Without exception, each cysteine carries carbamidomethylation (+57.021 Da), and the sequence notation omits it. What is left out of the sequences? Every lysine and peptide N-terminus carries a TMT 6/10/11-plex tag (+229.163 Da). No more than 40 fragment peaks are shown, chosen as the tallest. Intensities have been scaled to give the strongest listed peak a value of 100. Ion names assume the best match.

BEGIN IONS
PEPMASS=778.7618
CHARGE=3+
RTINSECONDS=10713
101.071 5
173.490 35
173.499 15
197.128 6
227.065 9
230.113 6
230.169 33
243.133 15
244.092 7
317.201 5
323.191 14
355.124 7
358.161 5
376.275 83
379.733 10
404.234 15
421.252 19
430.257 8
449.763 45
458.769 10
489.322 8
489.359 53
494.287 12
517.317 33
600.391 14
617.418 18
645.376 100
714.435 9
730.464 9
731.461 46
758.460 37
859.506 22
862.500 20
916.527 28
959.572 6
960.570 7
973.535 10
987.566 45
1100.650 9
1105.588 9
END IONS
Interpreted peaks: {"Q immonium": 101.071, "internal TGA": 230.113, "intact tag": 230.169, "internal LE": 243.133, "internal DQ": 244.092, "b1": 317.201, "internal LED": 358.161, "y1": 376.275, "b2": 404.234, "a3": 489.322, "y2": 489.359, "b3": 517.317, "y3-NH3": 600.391, "y3": 617.418, "b4": 645.376, "y4-NH3": 714.435, "a5": 730.464, "y4": 731.461, "b5": 758.460, "b6": 859.506, "y5": 862.500, "b7": 916.527, "a8": 959.572, "a8+i": 960.570, "y6-NH3": 973.535, "b8": 987.566, "b9": 1100.650, "y7": 1105.588}
Matches:
- SSIQITGALEDQMNQLK 0.99
Calculated monoisotopic mass: 2333.2666 Da
Error: -1.3 ppm
Bond coverage: 15 of 16
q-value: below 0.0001
Protein's organism: Sus scrofa
Observed mass: 2333.264 Da

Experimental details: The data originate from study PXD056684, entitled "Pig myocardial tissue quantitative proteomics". This sample is of Sus scrofa domesticus origin. Experimental condition: strain: Large White; material: myocardial tissue. Protease for the digest: trypsin. Acquisition: HCD on Orbitrap Fusion.